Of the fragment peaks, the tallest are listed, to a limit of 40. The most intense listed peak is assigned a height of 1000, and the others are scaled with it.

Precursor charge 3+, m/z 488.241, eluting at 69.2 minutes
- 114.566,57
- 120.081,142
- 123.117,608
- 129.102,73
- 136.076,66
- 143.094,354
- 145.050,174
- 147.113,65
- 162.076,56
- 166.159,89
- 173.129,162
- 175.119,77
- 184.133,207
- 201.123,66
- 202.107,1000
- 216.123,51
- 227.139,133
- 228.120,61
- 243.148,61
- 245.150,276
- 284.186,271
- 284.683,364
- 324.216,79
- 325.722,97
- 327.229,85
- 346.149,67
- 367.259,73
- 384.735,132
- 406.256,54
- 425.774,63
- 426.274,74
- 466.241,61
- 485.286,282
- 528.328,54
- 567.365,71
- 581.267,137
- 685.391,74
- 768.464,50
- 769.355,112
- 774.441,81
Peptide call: not identified
Neutral mass: 1461.701 Da

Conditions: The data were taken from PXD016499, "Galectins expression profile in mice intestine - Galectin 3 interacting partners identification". Origin (species): Mus musculus. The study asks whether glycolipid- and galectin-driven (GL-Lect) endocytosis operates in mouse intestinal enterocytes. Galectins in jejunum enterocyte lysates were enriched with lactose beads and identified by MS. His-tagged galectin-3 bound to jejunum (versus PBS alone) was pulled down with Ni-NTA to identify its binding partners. The sample: strain: C57BL/6; material: jejunum enterocytes. The protein sample was treated with trypsin for digestion. Fragment ions were generated by HCD.